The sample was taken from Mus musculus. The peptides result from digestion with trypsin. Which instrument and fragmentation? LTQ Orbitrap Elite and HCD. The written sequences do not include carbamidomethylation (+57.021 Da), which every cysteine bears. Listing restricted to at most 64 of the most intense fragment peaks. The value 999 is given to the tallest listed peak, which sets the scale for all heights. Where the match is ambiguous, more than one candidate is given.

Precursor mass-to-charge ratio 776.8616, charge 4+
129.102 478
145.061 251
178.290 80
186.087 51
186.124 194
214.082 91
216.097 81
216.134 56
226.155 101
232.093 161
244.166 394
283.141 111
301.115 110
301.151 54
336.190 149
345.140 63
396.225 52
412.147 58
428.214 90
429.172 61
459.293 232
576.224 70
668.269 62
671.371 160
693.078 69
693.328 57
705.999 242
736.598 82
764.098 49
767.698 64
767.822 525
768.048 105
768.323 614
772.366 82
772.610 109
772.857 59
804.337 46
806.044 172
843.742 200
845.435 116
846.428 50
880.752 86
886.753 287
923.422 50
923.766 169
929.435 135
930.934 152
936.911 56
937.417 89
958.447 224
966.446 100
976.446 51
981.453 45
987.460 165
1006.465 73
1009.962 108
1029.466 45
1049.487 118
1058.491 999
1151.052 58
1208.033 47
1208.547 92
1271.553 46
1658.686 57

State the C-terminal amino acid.
Lysine, K.

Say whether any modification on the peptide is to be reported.
No, there is none to report.

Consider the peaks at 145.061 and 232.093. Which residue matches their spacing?
The residue mass of serine (S) is 87.032, which matches the gap of 87.032.

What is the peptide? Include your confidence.
SGSSQELDGKPSASPQERSESDSSPDSKPK
Assignment confidence: near certain

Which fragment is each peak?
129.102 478 y1-H2O
145.061 251 b2
178.290 80 unknown
186.087 51 unknown
186.124 194 internal GK
214.082 91 b3-H2O
216.097 81 internal SQ
216.134 56 internal SK
226.155 101 y2-H2O
232.093 161 b3
244.166 394 y2
283.141 111 unknown
301.115 110 b4-H2O
301.151 54 internal DGK
336.190 149 y6++
345.140 63 internal SQE
396.225 52 unknown
412.147 58 unknown
428.214 90 internal PDSK
429.172 61 b5-H2O
459.293 232 y4
576.224 70 b6
668.269 62 unknown
671.371 160 y6
693.078 69 unknown
693.328 57 unknown
705.999 242 y20+++
736.598 82 unknown
764.098 49 unknown
767.698 64 y22+++
767.822 525 unknown
768.048 105 unknown
768.323 614 unknown
772.366 82 prec-H2O++++
772.610 109 prec-NH3++++
772.857 59 prec-NH3++++ iso1
804.337 46 b8
806.044 172 y23+++
843.742 200 y24+++
845.435 116 y8
846.428 50 unknown
880.752 86 unknown
886.753 287 y25+++
923.422 50 unknown
923.766 169 unknown
929.435 135 y26+++
930.934 152 y17++
936.911 56 unknown
937.417 89 unknown
958.447 224 y27+++
966.446 100 y18++
976.446 51 unknown
981.453 45 unknown
987.460 165 y28+++
1006.465 73 y29+++
1009.962 108 y19++
1029.466 45 b20++
1049.487 118 y20-H2O++
1058.491 999 y20++
1151.052 58 y22++
1208.033 47 unknown
1208.547 92 y23++
1271.553 46 unknown
1658.686 57 unknown

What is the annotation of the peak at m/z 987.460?
The peak at m/z 987.460 is assigned to y28+++, which represents the last 28 residues (SSQELDGKPSASPQERSESDSSPDSKPK), charge 3+.